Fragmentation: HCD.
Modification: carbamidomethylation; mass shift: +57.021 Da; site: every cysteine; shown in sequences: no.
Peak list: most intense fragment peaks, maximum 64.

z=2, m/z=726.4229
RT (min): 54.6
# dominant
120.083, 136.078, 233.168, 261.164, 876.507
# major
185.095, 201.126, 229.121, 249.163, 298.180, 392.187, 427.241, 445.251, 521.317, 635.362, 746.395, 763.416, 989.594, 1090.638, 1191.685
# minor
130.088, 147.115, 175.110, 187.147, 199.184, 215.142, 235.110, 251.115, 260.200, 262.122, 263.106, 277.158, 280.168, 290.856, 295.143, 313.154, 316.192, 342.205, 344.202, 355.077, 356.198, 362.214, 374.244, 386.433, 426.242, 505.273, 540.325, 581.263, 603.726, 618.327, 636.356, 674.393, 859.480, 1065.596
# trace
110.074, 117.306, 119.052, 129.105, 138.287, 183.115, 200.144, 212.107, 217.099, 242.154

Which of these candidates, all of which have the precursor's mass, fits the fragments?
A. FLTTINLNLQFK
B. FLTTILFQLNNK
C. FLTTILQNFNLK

The peptide is FLTTILQNFNLK (C). b and y ions matched: 7 for A, 8 for B and 12 for C.

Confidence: 99%
Fragment annotation:
120.083  imm(F)
129.105  y1-H2O+
130.088  y1-NH3+
147.115  y1+
187.147  internal LT-CO
215.142  internal LT
233.168  a2+
242.154  internal LQ
260.200  y2+
261.164  b2+
262.122  internal NF
298.180  internal LTT-H2O
316.192  internal LTT
344.202  b3-H2O+
356.198  internal LQN
362.214  b3+
374.244  y3+
445.251  b4-H2O+
521.317  y4+
618.327  y5-NH3+
635.362  y5+
746.395  y6-NH3+
763.416  y6+
859.480  y7-NH3+
876.507  y7+
989.594  y8+
1090.638  y9+
1191.685  y10+